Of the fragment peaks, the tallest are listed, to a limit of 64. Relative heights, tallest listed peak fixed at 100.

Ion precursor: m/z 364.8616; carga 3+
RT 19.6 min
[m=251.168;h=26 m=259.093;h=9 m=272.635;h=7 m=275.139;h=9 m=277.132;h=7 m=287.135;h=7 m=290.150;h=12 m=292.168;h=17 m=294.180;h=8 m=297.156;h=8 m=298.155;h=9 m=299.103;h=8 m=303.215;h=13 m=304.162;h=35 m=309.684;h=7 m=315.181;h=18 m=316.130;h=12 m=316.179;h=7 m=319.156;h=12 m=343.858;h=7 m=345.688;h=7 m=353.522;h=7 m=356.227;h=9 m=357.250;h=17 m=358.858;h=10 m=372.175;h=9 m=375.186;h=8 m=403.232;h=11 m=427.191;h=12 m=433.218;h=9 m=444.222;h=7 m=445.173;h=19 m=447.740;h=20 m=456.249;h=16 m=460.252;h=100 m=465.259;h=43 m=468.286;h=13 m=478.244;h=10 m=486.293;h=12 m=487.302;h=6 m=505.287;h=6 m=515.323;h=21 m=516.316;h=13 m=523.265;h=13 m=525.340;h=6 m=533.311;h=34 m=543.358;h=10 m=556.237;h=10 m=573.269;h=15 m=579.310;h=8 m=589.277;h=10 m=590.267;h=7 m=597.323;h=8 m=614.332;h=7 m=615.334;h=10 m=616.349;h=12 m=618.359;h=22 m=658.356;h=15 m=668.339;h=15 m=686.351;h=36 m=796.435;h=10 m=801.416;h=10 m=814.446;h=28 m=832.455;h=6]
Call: YKWEEIKP
Match confidence: 0.99
Lower-ranked matches: -
Modified residues: none
Mass error: -2.0 ppm
Intensity explained: 26%
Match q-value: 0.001
Protein: Adenosylhomocysteinase (ahcY, Q1CY84)
Protein positions: 359-366
Taxon: Myxococcus xanthus
Measured neutral mass: 1091.563 Da
Stretches of unproven order: I6-P8
Peak assignments: y(7)²⁺ at 465.26 | int. WEE at 445.17 | y(3) at 357.25 | b(2) at 292.17 | y(7)-H2O²⁺ at 456.25 | int. KWEE at 573.27 | y(4)-H2O at 468.29 | y(4) at 486.29 | y(5) at 615.33 | parent-H2O³⁺ at 358.86 | y(6) at 801.42 | b(4)-H2O at 589.28 | b(3) at 478.24 | int. EEI at 372.18 | b(2)-NH3 at 275.14 | y(5)-H2O at 597.32 | b(4)-NH3 at 590.27 | int. KWE at 444.22

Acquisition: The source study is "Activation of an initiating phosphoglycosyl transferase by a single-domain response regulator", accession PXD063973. The analysed material came from Myxococcus xanthus DK 1622. Conditions of this sample: strain: DK1622 background; material: cells. Cleavage enzyme: trypsin. These are HCD spectra acquired on Orbitrap Exploris 480.